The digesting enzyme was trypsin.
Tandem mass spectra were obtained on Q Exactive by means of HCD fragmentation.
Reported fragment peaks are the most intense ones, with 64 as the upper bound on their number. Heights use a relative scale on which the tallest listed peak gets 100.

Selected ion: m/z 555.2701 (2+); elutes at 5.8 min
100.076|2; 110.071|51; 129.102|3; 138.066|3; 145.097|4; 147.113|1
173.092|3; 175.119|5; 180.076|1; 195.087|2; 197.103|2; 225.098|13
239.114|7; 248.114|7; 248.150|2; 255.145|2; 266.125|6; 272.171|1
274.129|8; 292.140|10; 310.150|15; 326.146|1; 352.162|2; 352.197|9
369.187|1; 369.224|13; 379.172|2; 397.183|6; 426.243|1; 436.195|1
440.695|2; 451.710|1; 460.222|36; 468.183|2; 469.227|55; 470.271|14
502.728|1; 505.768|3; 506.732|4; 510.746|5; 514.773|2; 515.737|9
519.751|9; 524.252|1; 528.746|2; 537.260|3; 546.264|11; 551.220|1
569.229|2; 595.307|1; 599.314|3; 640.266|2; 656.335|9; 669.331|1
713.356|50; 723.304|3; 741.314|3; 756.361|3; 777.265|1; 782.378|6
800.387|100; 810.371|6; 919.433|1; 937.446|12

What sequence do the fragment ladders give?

The precursor ion at m/z 555.2701 carries charge 2+, so its neutral mass is 1108.526 Da.

y ions read from the C-terminal end; the starting point is water plus a proton (19.018):
y1 175.119: +156.101 = R
y2 272.171: +97.052 = P
y3 369.224: +97.053 = P
y4 470.271: +101.047 = T
y5 599.314: +129.043 = E
y6 656.335: +57.021 = G
y7 713.356: +57.021 = G
y8 800.387: +87.031 = S
y9 937.446: +137.059 = H
The gap from the last y ion to the whole peptide (MH+) is 172.09, which corresponds to a mass that would fit A + T

Reading from the N-terminal end, the b series starts at a proton (1.007):
b2 173.092: +172.085 = a mass that would fit A + T
b3 310.150: +137.058 = H
b4 397.183: +87.033 = S
b? 640.266: +243.083 = a mass that would fit D + Q, or E + N, or G + W
b? 741.314: +101.048 = T
How far from the last b ion to MH+ minus water? 350.21 = a gap, not read here

Putting the steps together: <gap 172.085>HSGGETPPR. This is not a full sequence.

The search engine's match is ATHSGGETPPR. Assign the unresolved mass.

Gap 172.085 -> AT (172.085)
The peptide's calculated mass is 1108.526 Da.

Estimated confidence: firm, 99%
Assigned peaks:
immonium H: 110.07
a2: 145.10
b2: 173.09
y1: 175.12
int(HS-CO): 197.10
int(HS): 225.10
int(TH): 239.11
y2-NH3: 255.15
y2: 272.17
b3-H2O: 292.14
b3: 310.15
int(THS): 326.15
y3-NH3: 352.20
a4: 369.19
y3: 369.22
b4-H2O: 379.17
b4: 397.18
b5-H2O: 436.20
y9-H2O++: 460.22
y9++: 469.23
y4: 470.27
y10-H2O++: 510.75
y10++: 519.75
p-H2O++: 546.26
y5: 599.31
b7: 640.27
y6: 656.34
y7: 713.36
b8-H2O: 723.30
b8: 741.31
y8-H2O: 782.38
y8: 800.39
y9-H2O: 919.43
y9: 937.45